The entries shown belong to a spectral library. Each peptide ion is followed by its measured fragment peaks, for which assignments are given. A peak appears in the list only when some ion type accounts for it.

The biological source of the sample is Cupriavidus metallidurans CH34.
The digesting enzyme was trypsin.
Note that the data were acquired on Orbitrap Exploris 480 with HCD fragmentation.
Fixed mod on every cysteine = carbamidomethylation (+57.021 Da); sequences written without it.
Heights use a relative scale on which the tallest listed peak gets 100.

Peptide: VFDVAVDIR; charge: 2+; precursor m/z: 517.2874
BEGIN PEAKS
120.08 (87) (immonium F)
143.12 (2) (internal VA-CO)
158.09 (3) (y1-NH3)
171.11 (4) (internal VA)
175.12 (19) (y1)
187.11 (7) (internal DV-CO)
201.12 (2) (internal DI-CO)
215.10 (4) (internal DV)
219.15 (65) (a2)
229.12 (2) (internal DI)
235.11 (3) (internal FD-CO)
247.14 (17) (b2)
263.10 (11) (internal FD)
271.18 (5) (y2-NH3)
286.14 (10) (internal DVA)
288.20 (100) (y2)
362.17 (28) (b3)
385.21 (4) (internal DVAV)
386.20 (4) (y3-NH3)
403.23 (6) (y3)
502.30 (9) (y4)
532.27 (1) (b5)
573.33 (36) (y5)
672.40 (33) (y6)
769.42 (1) (y7-H2O)
770.41 (2) (y7-NH3)
787.43 (77) (y7)
916.50 (1) (y8-H2O)
934.50 (22) (y8)
END PEAKS
Certainty: 0.99

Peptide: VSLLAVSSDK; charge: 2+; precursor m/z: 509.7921
BEGIN PEAKS
129.10 (70) (y1-H2O)
130.09 (22) (y1-NH3)
147.11 (46) (y1)
159.11 (65) (a2)
173.13 (23) (internal SL-CO)
185.13 (22) (internal LA)
187.11 (56) (b2)
199.18 (26) (internal LL-CO)
201.12 (24) (internal SL)
227.18 (24) (internal LL)
262.14 (21) (y2)
282.18 (35) (b3-H2O)
436.20 (63) (y4)
535.27 (50) (y5)
606.31 (100) (y6)
719.40 (81) (y7)
832.47 (41) (y8)
919.51 (46) (y9)
END PEAKS
Certainty: 0.99